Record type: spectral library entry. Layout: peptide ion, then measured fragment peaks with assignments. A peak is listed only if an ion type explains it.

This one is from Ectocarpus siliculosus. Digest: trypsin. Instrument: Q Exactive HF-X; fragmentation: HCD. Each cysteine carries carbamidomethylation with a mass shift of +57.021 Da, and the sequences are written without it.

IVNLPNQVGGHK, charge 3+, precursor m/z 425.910
[
110.07=24 = imm. H
129.10=100 = y1-H2O
130.09=19 = y1-NH3
147.11=42 = y1
185.17=38 = a2
213.16=12 = b2
327.20=15 = b3
398.21=21 = y4
418.72=24 = y8(2+)
497.28=7 = y5
634.36=8 = b6-NH3
836.43=28 = y8
]
Match confidence: 99%

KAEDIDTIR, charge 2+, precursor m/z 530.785
[
84.04=9 = imm. E-H2O
84.08=100 = imm. K-NH3
86.10=40 = imm. L/I
88.04=10 = imm. D
101.11=14 = a1
102.06=11 = imm. E
158.09=7 = y1-NH3
175.12=40 = y1
182.13=5 = b2-H2O
183.11=19 = b2-NH3
200.14=74 = b2
288.20=6 = y2
389.25=22 = y3
444.21=5 = b4
504.28=12 = y4
521.78=11 = prec-H2O(2+)
522.27=33 = prec-NH3(2+)
617.36=21 = y5
672.32=5 = b6
732.39=20 = y6
861.43=42 = y7
932.47=55 = y8
]
Match confidence: 99%